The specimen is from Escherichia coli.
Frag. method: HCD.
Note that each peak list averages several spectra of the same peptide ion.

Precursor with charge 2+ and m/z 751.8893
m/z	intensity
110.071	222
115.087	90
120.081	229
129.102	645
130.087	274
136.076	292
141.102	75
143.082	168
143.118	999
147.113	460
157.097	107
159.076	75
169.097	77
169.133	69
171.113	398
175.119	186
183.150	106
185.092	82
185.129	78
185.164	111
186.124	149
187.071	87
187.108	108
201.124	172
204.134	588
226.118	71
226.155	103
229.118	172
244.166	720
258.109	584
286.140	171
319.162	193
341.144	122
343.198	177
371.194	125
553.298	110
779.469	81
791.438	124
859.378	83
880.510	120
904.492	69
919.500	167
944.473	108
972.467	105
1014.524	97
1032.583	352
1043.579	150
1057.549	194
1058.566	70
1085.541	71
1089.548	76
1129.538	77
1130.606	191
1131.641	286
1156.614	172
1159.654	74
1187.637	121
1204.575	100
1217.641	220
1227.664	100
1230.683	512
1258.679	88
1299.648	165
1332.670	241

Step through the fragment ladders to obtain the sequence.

The precursor appears at m/z 751.8893 with charge 2+; its neutral mass is 1501.764 Da.

y series from the C-terminal end, starting value H2O + H+ (19.018):
y1 147.113: +128.095 = K
y2 204.134: +57.021 = G
y3 341.144: +137.010 = D(+21.98)
y5 553.298: +212.154 = a gap that may be L/I + V (this step gives no order)
y7 779.469: +226.171 = a mass that would fit L/I + L/I
y8 880.510: +101.041 = T
y9 1043.579: +163.069 = Y
y10 1130.606: +87.027 = S
y11 1217.641: +87.035 = S
y12 1332.670: +115.029 = D
From the final y ion to the full peptide (MH+): 170.10 = a gap that may be A + V, or G + L/I (this step gives no order)

b ladder (N-terminus first), start = proton (1.007):
b2 171.113: +170.106 = a gap that may be A + V, or G + L/I (this step gives no order)
b3 286.140: +115.027 = D
b 1299.648: +1013.508 = a gap of unknown composition
Gap from the last b ion to MH+ - H2O: 185.11 = a gap that may be G + K (this step gives no order)

Combined: (170.106 Da)DSSYT(226.171 Da)(212.154 Da)D[+21.9819]GK. These steps give only the mass of each gap.

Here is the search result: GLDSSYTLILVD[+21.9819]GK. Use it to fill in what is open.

GL weighs 170.106, for the gap of 170.106.
LI weighs 226.168, for the gap of 226.171.
LV weighs 212.152, for the gap of 212.154.
Peptide mass: 1501.764 Da (calculated).

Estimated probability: 99%
What each peak is: y1-H2O = 129.102, y1-NH3 = 130.087, immonium Y = 136.076, a2 = 143.118, y1 = 147.113, b2 = 171.113, y2-H2O = 186.124, y2-NH3 = 187.108, y2 = 204.134, b3 = 286.140, y3 = 341.144, y5 = 553.298, y7 = 779.469, y8 = 880.510, y9 = 1043.579, y10 = 1130.606, y11 = 1217.641, b12 = 1299.648, y12 = 1332.670